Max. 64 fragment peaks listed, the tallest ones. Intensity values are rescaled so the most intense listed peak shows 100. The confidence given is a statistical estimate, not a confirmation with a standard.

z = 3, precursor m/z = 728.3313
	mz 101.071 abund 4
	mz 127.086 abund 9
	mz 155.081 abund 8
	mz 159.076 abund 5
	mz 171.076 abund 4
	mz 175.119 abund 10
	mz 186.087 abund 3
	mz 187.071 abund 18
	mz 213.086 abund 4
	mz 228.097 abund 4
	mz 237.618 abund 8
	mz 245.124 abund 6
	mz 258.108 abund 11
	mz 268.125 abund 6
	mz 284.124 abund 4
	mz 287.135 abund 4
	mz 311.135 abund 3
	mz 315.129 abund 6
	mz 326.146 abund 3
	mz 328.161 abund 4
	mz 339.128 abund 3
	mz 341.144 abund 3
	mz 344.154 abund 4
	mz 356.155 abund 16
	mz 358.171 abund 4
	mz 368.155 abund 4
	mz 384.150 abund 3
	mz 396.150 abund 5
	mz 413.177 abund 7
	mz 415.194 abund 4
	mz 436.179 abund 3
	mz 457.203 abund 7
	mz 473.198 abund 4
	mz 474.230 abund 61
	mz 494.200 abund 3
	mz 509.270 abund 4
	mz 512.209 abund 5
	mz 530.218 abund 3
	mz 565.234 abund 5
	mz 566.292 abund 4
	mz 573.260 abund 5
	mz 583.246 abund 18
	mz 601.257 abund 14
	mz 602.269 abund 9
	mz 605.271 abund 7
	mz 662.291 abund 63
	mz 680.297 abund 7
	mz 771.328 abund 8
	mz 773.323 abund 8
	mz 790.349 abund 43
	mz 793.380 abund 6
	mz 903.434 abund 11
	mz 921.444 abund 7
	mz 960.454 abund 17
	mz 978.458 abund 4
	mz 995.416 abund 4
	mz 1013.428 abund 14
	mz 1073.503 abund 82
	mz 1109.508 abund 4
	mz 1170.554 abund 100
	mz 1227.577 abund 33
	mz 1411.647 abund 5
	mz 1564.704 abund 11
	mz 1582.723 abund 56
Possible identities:
1. GEAGASGAP[+15.9949]GGQGPP[+15.9949]GLQGMP[+15.9949]GER - likely
Neutral mass: 2181.972 Da
Fragment assignments:
	mz 101.071 abund 4 = imm. Q
	mz 127.086 abund 9 = int(GP-CO)
	mz 155.081 abund 8 = int(GP)
	mz 159.076 abund 5 = a2
	mz 171.076 abund 4 = int(P[+15.9949]G)
	mz 175.119 abund 10 = y1
	mz 186.087 abund 3 = int(GQ)
	mz 187.071 abund 18 = b2
	mz 213.086 abund 4 = ?
	mz 228.097 abund 4 = int(P[+15.9949]GG)
	mz 237.618 abund 8 = y4^2+
	mz 245.124 abund 6 = ?
	mz 258.108 abund 11 = b3
	mz 268.125 abund 6 = ?
	mz 284.124 abund 4 = ?
	mz 287.135 abund 4 = y2-NH3
	mz 311.135 abund 3 = ?
	mz 315.129 abund 6 = b4
	mz 326.146 abund 3 = ?
	mz 328.161 abund 4 = ?
	mz 339.128 abund 3 = ?
	mz 341.144 abund 3 = ?
	mz 344.154 abund 4 = y3-NH3
	mz 356.155 abund 16 = int(P[+15.9949]GGQ)
	mz 358.171 abund 4 = ?
	mz 368.155 abund 4 = b5-H2O
	mz 384.150 abund 3 = ?
	mz 396.150 abund 5 = ?
	mz 413.177 abund 7 = int(P[+15.9949]GGQG)
	mz 415.194 abund 4 = ?
	mz 436.179 abund 3 = ?
	mz 457.203 abund 7 = y4-NH3
	mz 473.198 abund 4 = b6
	mz 474.230 abund 61 = y4
	mz 494.200 abund 3 = ?
	mz 509.270 abund 4 = int(PP[+15.9949]GLQ)
	mz 512.209 abund 5 = b7-H2O
	mz 530.218 abund 3 = b7
	mz 565.234 abund 5 = ?
	mz 566.292 abund 4 = int(PP[+15.9949]GLQG)
	mz 573.260 abund 5 = a8
	mz 583.246 abund 18 = b8-H2O
	mz 601.257 abund 14 = b8
	mz 602.269 abund 9 = ?
	mz 605.271 abund 7 = y5
	mz 662.291 abund 63 = y6
	mz 680.297 abund 7 = ?
	mz 771.328 abund 8 = b10
	mz 773.323 abund 8 = y7-NH3
	mz 790.349 abund 43 = y7
	mz 793.380 abund 6 = ?
	mz 903.434 abund 11 = y8
	mz 921.444 abund 7 = ?
	mz 960.454 abund 17 = y9
	mz 978.458 abund 4 = ?
	mz 995.416 abund 4 = b13-H2O
	mz 1013.428 abund 14 = b13
	mz 1073.503 abund 82 = y10
	mz 1109.508 abund 4 = ?
	mz 1170.554 abund 100 = y11
	mz 1227.577 abund 33 = y12
	mz 1411.647 abund 5 = ?
	mz 1564.704 abund 11 = y16-H2O
	mz 1582.723 abund 56 = y16

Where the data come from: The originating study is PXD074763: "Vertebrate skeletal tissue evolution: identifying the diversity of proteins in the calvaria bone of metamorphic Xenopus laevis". The biological source of the sample is Xenopus laevis. Sample conditions: material: calvaria bone (frontoparietal); time: stage NF60 (metamorphic tadpole). Protein cleavage by trypsin. What were the spectra measured on? Q Exactive HF-X. The peak lists were processed by MaxQuant, which moves fragments of known charge to their 1+ m/z.